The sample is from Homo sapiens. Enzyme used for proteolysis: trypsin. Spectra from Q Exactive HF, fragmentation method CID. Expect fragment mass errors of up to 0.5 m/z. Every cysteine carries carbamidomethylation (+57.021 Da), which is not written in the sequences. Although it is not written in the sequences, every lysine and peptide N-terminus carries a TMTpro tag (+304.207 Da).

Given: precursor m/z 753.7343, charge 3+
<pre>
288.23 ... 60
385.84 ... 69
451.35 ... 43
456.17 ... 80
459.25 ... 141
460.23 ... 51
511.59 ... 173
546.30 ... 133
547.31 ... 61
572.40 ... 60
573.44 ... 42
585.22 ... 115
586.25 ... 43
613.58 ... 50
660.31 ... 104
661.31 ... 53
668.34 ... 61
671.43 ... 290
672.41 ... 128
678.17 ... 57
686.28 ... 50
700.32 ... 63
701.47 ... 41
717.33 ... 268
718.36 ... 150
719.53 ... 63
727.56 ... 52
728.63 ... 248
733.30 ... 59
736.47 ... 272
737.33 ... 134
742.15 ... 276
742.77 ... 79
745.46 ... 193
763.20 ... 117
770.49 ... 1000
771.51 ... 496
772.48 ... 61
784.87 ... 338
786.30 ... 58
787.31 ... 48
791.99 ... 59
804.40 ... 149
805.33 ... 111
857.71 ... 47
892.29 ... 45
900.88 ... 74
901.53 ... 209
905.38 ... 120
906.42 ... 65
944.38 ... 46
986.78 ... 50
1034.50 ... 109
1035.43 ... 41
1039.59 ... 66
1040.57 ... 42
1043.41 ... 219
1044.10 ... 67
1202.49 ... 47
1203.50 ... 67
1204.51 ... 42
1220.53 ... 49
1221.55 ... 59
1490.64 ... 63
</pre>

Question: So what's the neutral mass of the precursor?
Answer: The expression (m/z − 1.00728) × 3 evaluates to 2258.181 Da.

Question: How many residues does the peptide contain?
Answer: Number of residues: 20.

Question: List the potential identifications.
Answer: GPIVVPTAGEETSGNSGNLR (confidence 0.99)

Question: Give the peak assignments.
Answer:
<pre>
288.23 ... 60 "y2"
385.84 ... 69 "unknown"
451.35 ... 43 "unknown"
456.17 ... 80 "unknown"
459.25 ... 141 "y4 or b2"
460.23 ... 51 "unknown"
511.59 ... 173 "unknown"
546.30 ... 133 "y5"
547.31 ... 61 "y5 iso1"
572.40 ... 60 "b3"
573.44 ... 42 "unknown"
585.22 ... 115 "unknown"
586.25 ... 43 "unknown"
613.58 ... 50 "b10^2+"
660.31 ... 104 "y6"
661.31 ... 53 "y6 iso1"
668.34 ... 61 "unknown"
671.43 ... 290 "b4"
672.41 ... 128 "b4 iso1"
678.17 ... 57 "unknown"
686.28 ... 50 "unknown"
700.32 ... 63 "y7-17"
701.47 ... 41 "unknown"
717.33 ... 268 "y7"
718.36 ... 150 "y7 iso1"
719.53 ... 63 "unknown"
727.56 ... 52 "unknown"
728.63 ... 248 "b12^2+"
733.30 ... 59 "unknown"
736.47 ... 272 "y15-18^2+"
737.33 ... 134 "unknown"
742.15 ... 276 "unknown"
742.77 ... 79 "unknown"
745.46 ... 193 "y15^2+"
763.20 ... 117 "unknown"
770.49 ... 1000 "b5"
771.51 ... 496 "b5 iso1"
772.48 ... 61 "unknown"
784.87 ... 338 "unknown"
786.30 ... 58 "unknown"
787.31 ... 48 "unknown"
791.99 ... 59 "unknown"
804.40 ... 149 "y8"
805.33 ... 111 "unknown"
857.71 ... 47 "unknown"
892.29 ... 45 "unknown"
900.88 ... 74 "unknown"
901.53 ... 209 "unknown"
905.38 ... 120 "y9"
906.42 ... 65 "y9 iso1"
944.38 ... 46 "unknown"
986.78 ... 50 "unknown"
1034.50 ... 109 "y10"
1035.43 ... 41 "y10 iso1"
1039.59 ... 66 "b8"
1040.57 ... 42 "b8 iso1"
1043.41 ... 219 "b19^2+"
1044.10 ... 67 "unknown"
1202.49 ... 47 "y12-18"
1203.50 ... 67 "y12-17"
1204.51 ... 42 "y12-17 iso1"
1220.53 ... 49 "y12"
1221.55 ... 59 "unknown"
1490.64 ... 63 "unknown"
</pre>

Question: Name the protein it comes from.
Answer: Cytosolic carboxypeptidase 1 (AGTPBP1, Q9UPW5), residues 454 to 473.

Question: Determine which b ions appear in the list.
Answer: b3, b4, b5, b8, b10, b12 and b19.

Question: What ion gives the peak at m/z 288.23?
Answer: The signal at m/z 288.23 corresponds to y2, namely the last 2 residues (LR), charge 1+.

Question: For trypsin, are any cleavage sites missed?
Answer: No missed cleavages.